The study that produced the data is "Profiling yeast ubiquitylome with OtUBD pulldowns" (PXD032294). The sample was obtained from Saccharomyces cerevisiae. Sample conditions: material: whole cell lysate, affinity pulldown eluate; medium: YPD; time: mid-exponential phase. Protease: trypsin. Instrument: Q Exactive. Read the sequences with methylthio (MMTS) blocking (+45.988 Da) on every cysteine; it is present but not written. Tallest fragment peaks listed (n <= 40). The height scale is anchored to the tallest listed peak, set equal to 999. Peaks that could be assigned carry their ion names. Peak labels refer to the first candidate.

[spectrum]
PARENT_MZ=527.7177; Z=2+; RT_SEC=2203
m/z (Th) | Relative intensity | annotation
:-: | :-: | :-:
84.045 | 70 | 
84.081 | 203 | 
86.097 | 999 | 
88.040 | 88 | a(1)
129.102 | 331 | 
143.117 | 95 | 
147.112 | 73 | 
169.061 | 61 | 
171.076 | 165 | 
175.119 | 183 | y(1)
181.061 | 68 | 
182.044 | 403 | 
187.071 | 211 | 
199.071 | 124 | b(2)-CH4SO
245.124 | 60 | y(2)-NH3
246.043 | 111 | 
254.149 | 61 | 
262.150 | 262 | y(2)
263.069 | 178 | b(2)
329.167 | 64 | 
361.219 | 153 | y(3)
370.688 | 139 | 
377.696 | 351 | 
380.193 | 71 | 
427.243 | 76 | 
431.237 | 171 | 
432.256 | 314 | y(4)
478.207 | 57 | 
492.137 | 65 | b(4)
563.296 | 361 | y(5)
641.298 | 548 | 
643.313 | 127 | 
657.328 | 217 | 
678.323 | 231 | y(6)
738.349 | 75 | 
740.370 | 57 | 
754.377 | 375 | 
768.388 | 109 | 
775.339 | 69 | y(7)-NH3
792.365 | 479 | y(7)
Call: DM(ox)NDMAVSR (confidence 99%)
Modified residues: oxidation on M2
Calculated mass: 1053.4219 Da
Precursor mass error: -1.0 ppm
Protein match: ATPase GET3 (GET3, Q12154)
Residues: 96-104
Taxon: Saccharomyces cerevisiae
Neutral mass: 1053.421 Da
Order not shown by the fragments: D1-M2